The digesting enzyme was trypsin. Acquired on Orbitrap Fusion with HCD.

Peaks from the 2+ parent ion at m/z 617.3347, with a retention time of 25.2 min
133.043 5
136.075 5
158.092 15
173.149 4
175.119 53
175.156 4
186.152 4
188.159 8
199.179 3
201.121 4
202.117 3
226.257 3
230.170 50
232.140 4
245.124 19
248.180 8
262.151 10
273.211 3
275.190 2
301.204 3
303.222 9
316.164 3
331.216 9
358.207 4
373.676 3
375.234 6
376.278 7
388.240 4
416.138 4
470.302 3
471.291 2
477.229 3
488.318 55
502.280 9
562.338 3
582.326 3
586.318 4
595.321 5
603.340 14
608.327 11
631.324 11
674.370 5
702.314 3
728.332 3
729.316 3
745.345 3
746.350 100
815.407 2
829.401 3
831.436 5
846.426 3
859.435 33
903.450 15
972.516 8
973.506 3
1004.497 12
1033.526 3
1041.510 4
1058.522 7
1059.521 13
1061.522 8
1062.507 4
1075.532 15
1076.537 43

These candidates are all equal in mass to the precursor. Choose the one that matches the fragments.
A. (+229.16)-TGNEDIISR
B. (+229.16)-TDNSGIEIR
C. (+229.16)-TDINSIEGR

(+229.16)-TGNEDIISR (A).

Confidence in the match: very strong
Explained peaks: 158.092 [y1-NH3] | 175.119 [y1] | 201.121 [IS internal] | 230.170 [intact tag] | 245.124 [y2-NH3] | 262.151 [y2] | 303.222 [a1] | 331.216 [b1] | 358.207 [y3-NH3] | 375.234 [y3] | 388.240 [b2] | 416.138 [GNED internal] | 471.291 [y4-NH3] | 488.318 [y4] | 502.280 [b3] | 586.318 [y5-NH3] | 603.340 [y5] | 608.327 [p-H2O++] | 631.324 [b4] | 746.350 [b5] | 829.401 [y7-NH3] | 831.436 [a6] | 846.426 [y7] | 859.435 [b6] | 903.450 [y8] | 972.516 [b7]